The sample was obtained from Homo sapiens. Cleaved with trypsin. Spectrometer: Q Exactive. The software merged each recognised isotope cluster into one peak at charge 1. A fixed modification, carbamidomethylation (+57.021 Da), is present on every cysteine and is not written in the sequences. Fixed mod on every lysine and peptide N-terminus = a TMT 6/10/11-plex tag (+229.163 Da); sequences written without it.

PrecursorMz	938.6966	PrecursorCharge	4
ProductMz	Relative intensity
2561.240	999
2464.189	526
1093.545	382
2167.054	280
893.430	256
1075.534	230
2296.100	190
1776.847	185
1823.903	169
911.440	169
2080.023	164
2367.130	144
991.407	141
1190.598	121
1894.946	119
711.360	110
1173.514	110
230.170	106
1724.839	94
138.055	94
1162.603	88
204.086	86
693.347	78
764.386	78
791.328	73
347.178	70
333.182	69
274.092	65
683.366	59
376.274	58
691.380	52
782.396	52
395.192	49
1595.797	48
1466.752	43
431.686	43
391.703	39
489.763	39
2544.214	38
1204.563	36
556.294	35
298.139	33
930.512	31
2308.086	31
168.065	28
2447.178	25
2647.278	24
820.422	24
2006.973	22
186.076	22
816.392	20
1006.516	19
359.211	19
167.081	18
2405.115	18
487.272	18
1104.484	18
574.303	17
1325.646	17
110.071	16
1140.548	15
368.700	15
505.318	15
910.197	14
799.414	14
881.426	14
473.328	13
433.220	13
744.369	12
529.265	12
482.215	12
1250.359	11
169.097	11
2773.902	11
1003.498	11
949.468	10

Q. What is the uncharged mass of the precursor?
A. (m/z − 1.00728) × 4 = 3750.757 Da.

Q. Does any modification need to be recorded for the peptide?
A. Yes, it has phosphorylation on S8.

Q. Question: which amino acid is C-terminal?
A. K, lysine.

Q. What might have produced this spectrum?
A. EQSHAEIS[Phospho]PPAESGQAVEECKEEGEEK 0.85; else EQS[Phospho]HAEISPPAESGQAVEECKEEGEEK 0.10

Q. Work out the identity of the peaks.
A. 2561.240: y19 | 2464.189: y18 | 1093.545: b8-H3PO4 | 2167.054: y15 | 893.430: b6-H2O | 2296.100: y16 | 1823.903: y11 | 911.440: b6 | 2080.023: y14 | 2367.130: y17 | 1190.598: b9-H3PO4 | 1894.946: y12 | 711.360: b4 | 1173.514: b8-H2O | 230.170: tag ion | 1724.839: y10 | 693.347: b4-H2O | 764.386: b5-H2O | 347.178: b4-H2O 2+ | 683.366: a4 | 376.274: y1 | 691.380: y4 | 782.396: b5 | 395.192: internal PPAE | 1595.797: y9 | 1466.752: y8 | 391.703: b5 2+ | 2544.214: y19-NH3 | 556.294: b3-H2O | 298.139: internal PAE | 2447.178: y18-NH3 | 820.422: y5 | 816.392: b14-H3PO4 2+ | 1006.516: b7-H2O | 359.211: b1 | 487.272: b2 | 574.303: b3 | 110.071: immonium H | 505.318: y2 | 744.369: b12-H3PO4 2+ | 169.097: internal PA | 1003.498: y13-NH3 2+ | 949.468: y6

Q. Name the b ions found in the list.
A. b1, b2, b3, b4, b5 and b6.